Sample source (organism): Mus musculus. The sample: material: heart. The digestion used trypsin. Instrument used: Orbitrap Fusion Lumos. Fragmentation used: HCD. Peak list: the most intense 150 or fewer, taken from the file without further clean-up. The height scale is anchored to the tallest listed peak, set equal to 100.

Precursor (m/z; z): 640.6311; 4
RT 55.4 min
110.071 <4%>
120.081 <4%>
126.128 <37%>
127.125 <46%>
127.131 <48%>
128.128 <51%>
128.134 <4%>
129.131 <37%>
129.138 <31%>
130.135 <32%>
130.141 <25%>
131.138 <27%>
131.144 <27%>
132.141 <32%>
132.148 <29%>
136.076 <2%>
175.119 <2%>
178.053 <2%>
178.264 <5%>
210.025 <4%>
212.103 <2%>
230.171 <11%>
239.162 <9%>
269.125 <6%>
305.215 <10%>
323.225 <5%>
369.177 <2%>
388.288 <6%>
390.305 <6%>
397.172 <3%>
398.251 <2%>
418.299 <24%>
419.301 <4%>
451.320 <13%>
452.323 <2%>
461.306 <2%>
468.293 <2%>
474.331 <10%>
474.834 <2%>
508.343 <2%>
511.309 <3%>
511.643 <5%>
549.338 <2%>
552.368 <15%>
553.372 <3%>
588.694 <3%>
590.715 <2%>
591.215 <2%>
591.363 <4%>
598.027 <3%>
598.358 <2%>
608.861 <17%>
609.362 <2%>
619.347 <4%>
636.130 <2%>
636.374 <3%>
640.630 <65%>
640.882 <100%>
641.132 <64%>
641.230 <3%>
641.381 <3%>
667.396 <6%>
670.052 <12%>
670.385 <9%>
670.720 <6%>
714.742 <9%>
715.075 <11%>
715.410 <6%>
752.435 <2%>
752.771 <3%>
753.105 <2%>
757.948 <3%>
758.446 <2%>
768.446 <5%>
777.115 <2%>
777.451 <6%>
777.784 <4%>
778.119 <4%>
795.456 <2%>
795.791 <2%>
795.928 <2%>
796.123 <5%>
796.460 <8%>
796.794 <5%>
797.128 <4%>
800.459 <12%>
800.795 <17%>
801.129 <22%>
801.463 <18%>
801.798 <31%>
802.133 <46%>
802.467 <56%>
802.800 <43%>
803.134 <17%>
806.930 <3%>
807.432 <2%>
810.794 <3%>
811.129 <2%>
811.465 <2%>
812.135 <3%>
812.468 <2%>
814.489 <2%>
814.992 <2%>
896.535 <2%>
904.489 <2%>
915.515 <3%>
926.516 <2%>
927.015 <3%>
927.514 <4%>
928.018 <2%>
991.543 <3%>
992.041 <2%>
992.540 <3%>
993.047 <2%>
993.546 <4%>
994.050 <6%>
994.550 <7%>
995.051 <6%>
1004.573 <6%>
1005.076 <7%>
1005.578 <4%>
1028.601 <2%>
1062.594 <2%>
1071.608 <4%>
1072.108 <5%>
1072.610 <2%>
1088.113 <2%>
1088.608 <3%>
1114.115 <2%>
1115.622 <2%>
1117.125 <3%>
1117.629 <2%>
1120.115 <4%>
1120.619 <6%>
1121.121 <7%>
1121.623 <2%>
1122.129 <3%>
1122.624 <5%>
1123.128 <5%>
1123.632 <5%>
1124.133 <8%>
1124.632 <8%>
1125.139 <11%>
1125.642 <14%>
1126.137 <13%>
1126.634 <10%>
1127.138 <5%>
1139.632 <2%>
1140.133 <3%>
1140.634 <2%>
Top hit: (tmtpro)-IPK(tmtpro)PSRDELFTDTK(tmtpro)
Chance of being right: 99%
Next best: none found
Error: +2.5 ppm
Share of listed intensity explained: 60%
Cleavages seen: 9 of 13
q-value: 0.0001
Protein: Carnitine O-palmitoyltransferase 2, mitochondrial (Cpt2, P52825)
Protein positions: 226-239
Protein's organism: Mus musculus
Measured neutral mass: 2558.495 Da
Order not shown by the fragments: P2-K3, P4-D7
Assigned peaks: y1 = 451.320, y2 = 552.368, y3 = 667.396, y4 = 768.446, y5 = 915.515, y6 = 1028.601, y11++ = 806.930, y13++ = 1071.608, y13+++ = 714.742, b1 = 418.299, b3++ = 474.331, b7+++ = 468.293, b8+++ = 511.309, b10++ = 896.535, b10+++ = 598.027, b12++ = 1004.573, b12+++ = 670.052, y7-H2O = 1139.632, y13-H2O++ = 1062.594, b8-NH3++ = 757.948, b9-NH3++ = 814.489, a1 = 390.305, precursor-H2O++++ = 636.130, precursor-NH3++++ = 636.374, precursor++++ = 640.630, imm(F) = 120.081, cleaved tag = 305.215, tag reporter = 126.128, tag reporter = 127.125, tag reporter = 127.131, tag reporter = 128.128, tag reporter = 128.134, tag reporter = 129.131, tag reporter = 129.138, tag reporter = 130.135, tag reporter = 130.141, tag reporter = 131.138, tag reporter = 131.144, tag reporter = 132.141, tag reporter = 132.148, b1 M+1 = 419.301, y1 M+1 = 452.323, b3++ M+1 = 474.834, b8+++ M+1 = 511.643, y2 M+1 = 553.372, b10+++ M+1 = 598.358, precursor++++ M+1 = 640.882, precursor++++ M+2 = 641.132, precursor++++ M+3 = 641.381, b12+++ M+1 = 670.385, b12+++ M+2 = 670.720, y13+++ M+1 = 715.075, y13+++ M+2 = 715.410, b8-NH3++ M+1 = 758.446, y11++ M+1 = 807.432, b9-NH3++ M+1 = 814.992, b12++ M+1 = 1005.076, b12++ M+2 = 1005.578, y13++ M+1 = 1072.108, y13++ M+2 = 1072.610, y7-H2O M+1 = 1140.634